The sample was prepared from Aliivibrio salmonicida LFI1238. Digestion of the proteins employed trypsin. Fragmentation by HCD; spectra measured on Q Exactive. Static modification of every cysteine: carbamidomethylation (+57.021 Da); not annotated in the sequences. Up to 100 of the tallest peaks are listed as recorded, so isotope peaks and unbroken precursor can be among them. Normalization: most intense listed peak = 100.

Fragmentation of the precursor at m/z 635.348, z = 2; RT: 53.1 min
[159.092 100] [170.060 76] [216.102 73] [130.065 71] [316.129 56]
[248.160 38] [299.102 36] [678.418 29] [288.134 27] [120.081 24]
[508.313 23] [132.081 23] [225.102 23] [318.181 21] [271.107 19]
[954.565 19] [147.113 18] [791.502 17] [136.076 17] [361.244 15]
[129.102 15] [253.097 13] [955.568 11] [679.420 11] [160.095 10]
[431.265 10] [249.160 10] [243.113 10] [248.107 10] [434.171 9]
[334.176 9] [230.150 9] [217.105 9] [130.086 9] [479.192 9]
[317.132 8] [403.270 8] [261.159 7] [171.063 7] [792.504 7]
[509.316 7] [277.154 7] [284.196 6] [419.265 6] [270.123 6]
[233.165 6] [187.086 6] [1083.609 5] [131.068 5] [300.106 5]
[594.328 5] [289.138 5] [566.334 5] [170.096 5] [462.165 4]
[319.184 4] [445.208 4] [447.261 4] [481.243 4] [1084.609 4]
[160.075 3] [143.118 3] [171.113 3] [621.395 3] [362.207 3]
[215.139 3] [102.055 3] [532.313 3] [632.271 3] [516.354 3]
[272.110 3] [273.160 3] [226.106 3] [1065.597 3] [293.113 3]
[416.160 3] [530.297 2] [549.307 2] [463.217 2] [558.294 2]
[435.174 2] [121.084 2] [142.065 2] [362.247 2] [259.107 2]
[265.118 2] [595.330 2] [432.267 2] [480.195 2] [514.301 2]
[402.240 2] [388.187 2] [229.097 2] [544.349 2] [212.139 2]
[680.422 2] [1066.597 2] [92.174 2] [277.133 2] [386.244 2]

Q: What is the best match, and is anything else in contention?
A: WEYLGIFITK - very strong

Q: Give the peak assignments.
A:
102.06 → imm E
120.08 → imm F
121.08 → imm F iso1
129.10 → y1-H2O
130.09 → y1-NH3
136.08 → imm Y
143.12 → internal LG-CO
147.11 → y1
159.09 → imm W
160.10 → imm W iso1
171.11 → internal LG
215.14 → internal IT
230.15 → y2-H2O
233.17 → internal IF-CO
248.16 → y2
249.16 → internal YL-CO
261.16 → internal IF
265.12 → internal EY-CO
277.15 → internal YL
284.20 → internal LGI
288.13 → a2
289.14 → a2 iso1
293.11 → internal EY
316.13 → b2
317.13 → b2 iso1
318.18 → internal GIF
319.18 → internal GIF iso1
334.18 → internal YLG
361.24 → y3
362.21 → internal FIT
362.25 → y3 iso1
431.27 → internal LGIF
432.27 → internal LGIF iso1
447.26 → internal YLGI
463.22 → internal EYLG
479.19 → b3
480.20 → b3 iso1
508.31 → y4
509.32 → y4 iso1
621.40 → y5
678.42 → y6
679.42 → y6 iso1
680.42 → y6 iso2
791.50 → y7
792.50 → y7 iso1
954.57 → y8
955.57 → y8 iso1
1065.60 → y9-H2O
1066.60 → y9-H2O iso1
1083.61 → y9
1084.61 → y9 iso1